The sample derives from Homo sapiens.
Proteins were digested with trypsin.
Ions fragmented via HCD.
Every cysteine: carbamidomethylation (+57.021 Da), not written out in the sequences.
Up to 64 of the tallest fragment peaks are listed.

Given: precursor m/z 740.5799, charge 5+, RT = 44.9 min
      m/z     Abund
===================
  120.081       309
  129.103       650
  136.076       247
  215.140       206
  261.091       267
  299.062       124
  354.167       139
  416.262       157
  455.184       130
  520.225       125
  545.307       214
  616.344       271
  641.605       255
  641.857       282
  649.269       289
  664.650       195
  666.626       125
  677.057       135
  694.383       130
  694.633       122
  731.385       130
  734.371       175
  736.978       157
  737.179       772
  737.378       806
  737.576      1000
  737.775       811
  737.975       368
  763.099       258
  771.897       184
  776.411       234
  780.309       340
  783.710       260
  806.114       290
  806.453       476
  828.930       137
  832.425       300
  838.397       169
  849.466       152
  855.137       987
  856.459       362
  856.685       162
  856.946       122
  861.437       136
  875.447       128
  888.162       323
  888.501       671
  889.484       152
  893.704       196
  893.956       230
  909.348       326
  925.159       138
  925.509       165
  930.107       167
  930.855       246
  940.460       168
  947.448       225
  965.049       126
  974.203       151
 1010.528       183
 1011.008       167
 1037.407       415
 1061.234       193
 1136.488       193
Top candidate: KMEMEMEQVFEMKVKEKVQKLKDSEAELQR
Posterior probability: 0.99
Elemental formula: C158H268N42O51S4; Calculated monoisotopic mass: 3697.8551 Da; Precursor error: +2.2 ppm; Matched intensity: 58%; Cleavages seen: 15 of 29; Taxon: Homo sapiens; Neutral mass: 3697.863 Da; Order not fixed by the main ion series: K1-M4, M12-V14, K15-L21, S24-E25, L28-R30
Assigned peaks: 737.576 (precursor-NH3^5+ 13C2); 855.137 (y21^3+); 737.775 (precursor-NH3^5+ 13C3); 737.378 (precursor-NH3^5+ 13C); 737.179 (precursor-NH3^5+); 888.501 (y22^3+ 13C); 806.453 (y20^3+ 13C); 1037.407 (b8); 780.309 (b6); 909.348 (b7); 888.162 (y22^3+); 120.081 (immonium F); 832.425 (y7); 806.114 (y20^3+); 649.269 (b5); 616.344 (y5); 763.099 (y19^3+); 930.855 (y23^3+); 947.448 (y8); 545.307 (y4); 1136.488 (b9); 736.978 (precursor-H2O^5+); 416.262 (y3); 455.184 (b7^2+); 875.447 (b21^3+); 965.049 (y16^2+); 520.225 (b4)